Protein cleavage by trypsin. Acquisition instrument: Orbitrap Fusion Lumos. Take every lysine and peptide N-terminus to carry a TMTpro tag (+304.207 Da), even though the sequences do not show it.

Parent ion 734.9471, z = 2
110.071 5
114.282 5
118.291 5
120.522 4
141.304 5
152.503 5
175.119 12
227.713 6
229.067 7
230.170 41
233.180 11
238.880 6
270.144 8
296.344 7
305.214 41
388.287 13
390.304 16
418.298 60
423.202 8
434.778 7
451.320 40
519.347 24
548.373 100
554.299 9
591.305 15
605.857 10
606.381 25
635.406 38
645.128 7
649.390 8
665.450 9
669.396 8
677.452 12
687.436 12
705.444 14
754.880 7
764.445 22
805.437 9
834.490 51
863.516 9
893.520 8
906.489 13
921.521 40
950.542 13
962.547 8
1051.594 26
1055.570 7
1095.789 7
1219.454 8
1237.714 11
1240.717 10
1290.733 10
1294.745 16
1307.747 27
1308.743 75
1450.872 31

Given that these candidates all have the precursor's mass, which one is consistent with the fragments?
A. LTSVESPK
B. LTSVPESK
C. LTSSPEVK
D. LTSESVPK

A fits best.

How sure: 99%
Interpreted peaks: 305.214 whole tag; 390.304 a1; 418.298 b1; 451.320 y1; 519.347 b2; 548.373 y2; 606.381 b3; 635.406 y3; 677.452 a4; 687.436 b4-H2O; 705.444 b4; 764.445 y4; 834.490 b5; 863.516 y5; 921.521 b6; 950.542 y6; 1051.594 y7